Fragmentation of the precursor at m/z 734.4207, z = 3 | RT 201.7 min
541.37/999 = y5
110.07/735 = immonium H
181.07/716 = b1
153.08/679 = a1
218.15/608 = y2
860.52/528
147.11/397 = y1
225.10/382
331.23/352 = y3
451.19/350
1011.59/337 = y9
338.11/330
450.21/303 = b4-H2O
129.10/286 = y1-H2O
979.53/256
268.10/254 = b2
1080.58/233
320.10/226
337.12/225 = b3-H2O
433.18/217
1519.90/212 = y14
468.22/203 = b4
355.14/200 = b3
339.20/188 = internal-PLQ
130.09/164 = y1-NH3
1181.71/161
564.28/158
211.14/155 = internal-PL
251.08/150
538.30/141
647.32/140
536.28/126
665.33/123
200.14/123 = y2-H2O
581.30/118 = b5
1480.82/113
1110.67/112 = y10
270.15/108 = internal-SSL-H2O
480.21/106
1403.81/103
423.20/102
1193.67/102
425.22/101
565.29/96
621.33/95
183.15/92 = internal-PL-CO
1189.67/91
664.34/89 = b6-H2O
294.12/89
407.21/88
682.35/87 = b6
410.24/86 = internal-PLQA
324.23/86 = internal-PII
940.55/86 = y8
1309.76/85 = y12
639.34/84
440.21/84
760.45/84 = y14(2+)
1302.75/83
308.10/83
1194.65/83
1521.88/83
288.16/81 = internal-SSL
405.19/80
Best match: (carb)-HSSLITPLQAVAQRDPIIAK 99%
Mods: carbamylation on the N-terminus
Formula: C97H165N29O29
Monoisotopic mass: 2200.2328 Da
Precursor mass error: +3.4 ppm
Species: Homo sapiens
Residues whose order the peaks leave open: P7-L8, Q9-A10, Q13-D15, P16-I17

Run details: Organism of origin: Homo sapiens. Experimental condition: strain: HEK293T; material: cells; method: Q Exactive, data-dependent MS/MS. The digestion used trypsin. Peptides were fragmented with HCD.